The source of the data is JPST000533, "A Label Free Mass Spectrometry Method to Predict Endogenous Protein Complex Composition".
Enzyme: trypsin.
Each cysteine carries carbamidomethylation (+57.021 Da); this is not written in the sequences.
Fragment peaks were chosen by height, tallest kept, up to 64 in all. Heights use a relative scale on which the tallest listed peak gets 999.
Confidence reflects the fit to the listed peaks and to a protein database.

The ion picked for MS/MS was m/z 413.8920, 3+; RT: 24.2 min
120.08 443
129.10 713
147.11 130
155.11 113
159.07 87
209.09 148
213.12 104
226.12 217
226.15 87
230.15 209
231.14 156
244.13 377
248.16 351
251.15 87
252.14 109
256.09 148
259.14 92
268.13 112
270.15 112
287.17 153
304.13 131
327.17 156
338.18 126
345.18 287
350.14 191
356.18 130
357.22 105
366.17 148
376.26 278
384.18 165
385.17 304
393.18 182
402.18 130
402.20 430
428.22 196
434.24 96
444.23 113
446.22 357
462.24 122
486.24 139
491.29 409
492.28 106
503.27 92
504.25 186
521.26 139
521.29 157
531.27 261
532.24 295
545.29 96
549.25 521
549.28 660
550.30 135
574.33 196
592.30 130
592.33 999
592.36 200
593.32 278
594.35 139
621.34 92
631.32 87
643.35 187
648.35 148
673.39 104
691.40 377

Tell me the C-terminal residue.
Lysine [K].

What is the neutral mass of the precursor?
Applying (m/z − 1.00728) × 3 yields 1238.654 Da.

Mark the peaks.
y2 +TK	248.16
y3 +K	376.26
y4 +D	491.29
y5 +T	592.33
y6 +V	691.40
b3 +KAS	287.17
b4 +D	402.20
b5 +F	549.28
b6 +V	648.35
y2-H2O	230.15
y5-H2O	574.33
y6-H2O	673.39
b3-NH3	270.15
b4-H2O	384.18
b4-NH3	385.17
b5-H2O	531.27
b5-NH3	532.24
b6-NH3	631.32
TDK internal	345.18

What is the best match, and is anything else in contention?
* KASDFVTDKTK, 0.99

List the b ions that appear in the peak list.
b3, b4, b5 and b6.

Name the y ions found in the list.
y2, y3, y4, y5 and y6.